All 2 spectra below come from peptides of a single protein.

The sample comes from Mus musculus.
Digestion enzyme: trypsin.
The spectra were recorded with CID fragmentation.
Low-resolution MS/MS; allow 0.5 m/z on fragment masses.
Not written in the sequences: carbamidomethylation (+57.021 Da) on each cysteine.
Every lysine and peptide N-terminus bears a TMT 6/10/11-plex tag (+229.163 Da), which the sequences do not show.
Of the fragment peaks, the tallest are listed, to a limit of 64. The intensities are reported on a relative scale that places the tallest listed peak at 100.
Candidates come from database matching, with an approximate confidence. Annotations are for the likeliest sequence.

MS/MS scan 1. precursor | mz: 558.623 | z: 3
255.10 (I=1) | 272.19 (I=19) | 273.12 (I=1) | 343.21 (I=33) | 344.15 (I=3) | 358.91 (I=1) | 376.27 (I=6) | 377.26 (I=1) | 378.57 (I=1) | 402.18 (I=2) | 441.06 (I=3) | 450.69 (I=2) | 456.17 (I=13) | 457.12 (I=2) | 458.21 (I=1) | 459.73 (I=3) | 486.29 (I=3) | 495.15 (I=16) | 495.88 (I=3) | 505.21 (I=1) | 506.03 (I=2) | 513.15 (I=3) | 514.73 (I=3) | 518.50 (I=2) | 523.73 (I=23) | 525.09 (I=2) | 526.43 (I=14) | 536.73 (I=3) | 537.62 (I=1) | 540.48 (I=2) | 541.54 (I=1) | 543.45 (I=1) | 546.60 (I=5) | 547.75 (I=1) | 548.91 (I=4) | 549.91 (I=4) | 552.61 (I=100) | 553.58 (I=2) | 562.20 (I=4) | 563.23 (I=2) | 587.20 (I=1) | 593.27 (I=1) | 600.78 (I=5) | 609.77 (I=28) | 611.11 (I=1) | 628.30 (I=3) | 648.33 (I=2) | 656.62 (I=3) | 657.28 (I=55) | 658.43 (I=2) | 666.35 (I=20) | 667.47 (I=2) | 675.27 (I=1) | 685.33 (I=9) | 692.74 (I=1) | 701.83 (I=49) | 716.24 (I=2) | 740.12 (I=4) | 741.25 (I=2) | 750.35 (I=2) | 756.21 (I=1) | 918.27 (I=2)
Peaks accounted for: 272.19 is y(2)+ +PR; 343.21 is y(3)+ +A; 456.17 is y(4)+ +L; 628.30 is y(6)+ +AT; 685.33 is y(7)+ +G; 716.24 is b(4)+; 918.27 is b(6)+ +SD; 495.15 is b(7)++ +A; 523.73 is b(8)++ +G; 609.77 is b(10)++ +AT; 666.35 is b(11)++ +L; 701.83 is b(12)++ +A; 514.73 is b(8)-H2O++; 657.28 is b(11)-H2O++; 552.61 is p-H2O+++; 457.12 is y(4)+ iso1
Possible identities:
  EVEESDAGATLAPR: 0.99

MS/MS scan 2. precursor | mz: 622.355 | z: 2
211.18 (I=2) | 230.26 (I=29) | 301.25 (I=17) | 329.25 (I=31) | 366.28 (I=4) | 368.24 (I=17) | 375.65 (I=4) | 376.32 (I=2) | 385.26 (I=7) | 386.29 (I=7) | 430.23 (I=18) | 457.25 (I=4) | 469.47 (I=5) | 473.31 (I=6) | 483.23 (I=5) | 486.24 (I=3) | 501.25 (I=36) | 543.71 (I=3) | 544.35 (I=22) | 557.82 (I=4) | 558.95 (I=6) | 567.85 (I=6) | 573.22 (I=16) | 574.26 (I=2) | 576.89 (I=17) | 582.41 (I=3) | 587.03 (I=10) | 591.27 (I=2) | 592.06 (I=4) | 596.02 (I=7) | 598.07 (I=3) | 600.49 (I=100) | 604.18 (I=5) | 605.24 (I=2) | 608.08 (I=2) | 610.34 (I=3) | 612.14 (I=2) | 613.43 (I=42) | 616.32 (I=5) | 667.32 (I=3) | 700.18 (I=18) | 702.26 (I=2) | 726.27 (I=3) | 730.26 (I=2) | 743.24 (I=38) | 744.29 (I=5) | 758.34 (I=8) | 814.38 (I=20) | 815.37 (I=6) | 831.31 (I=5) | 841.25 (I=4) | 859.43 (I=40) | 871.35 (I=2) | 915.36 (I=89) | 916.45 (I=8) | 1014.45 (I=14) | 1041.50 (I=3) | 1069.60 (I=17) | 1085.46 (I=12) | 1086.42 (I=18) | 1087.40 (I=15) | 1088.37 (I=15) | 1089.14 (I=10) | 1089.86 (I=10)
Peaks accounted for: 385.26 is y(3)+ +PLR; 486.24 is y(4)+ +T; 743.24 is y(6)+ +PC; 814.38 is y(7)+ +A; 915.36 is y(8)+ +T; 329.25 is b(1)+ +V; 430.23 is b(2)+ +T; 501.25 is b(3)+ +A; 758.34 is b(5)+ +PC; 859.43 is b(6)+ +T; 1069.60 is b(8)+ +PL; 368.24 is y(3)-NH3+; 726.27 is y(6)-NH3+; 483.23 is b(3)-H2O+; 301.25 is a(1)+; 473.31 is a(3)+; 613.43 is p-H2O++; 744.29 is y(6)+ iso1; 815.37 is y(7)+ iso1; 916.45 is y(8)+ iso1
Possible identities:
  VTAPCTPLR: 0.99

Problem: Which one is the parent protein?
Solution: PH and SEC7 domain-containing protein 1 (Psd, Q5DTT2).

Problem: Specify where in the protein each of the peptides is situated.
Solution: VTAPCTPLR (63-71), EVEESDAGATLAPR (483-496).

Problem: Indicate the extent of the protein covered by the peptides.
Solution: 23 of 1024 residues; coverage 2%.